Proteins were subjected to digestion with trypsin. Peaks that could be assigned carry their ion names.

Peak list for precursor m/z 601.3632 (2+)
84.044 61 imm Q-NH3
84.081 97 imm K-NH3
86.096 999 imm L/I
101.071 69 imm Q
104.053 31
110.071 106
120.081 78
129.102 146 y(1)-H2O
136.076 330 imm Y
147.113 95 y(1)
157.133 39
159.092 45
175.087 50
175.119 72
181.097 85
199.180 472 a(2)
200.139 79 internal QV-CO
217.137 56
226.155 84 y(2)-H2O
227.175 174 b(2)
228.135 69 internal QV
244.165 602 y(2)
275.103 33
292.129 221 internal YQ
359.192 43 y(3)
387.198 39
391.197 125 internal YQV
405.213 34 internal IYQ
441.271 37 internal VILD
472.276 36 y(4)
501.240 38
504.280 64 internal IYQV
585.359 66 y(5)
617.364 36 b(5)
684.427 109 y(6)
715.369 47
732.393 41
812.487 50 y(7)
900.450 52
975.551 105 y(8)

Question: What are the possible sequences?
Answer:
1. LIYQVILDPK: 99%

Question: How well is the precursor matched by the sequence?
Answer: The computed m/z is 601.3632; the error is therefore 0.0 ppm.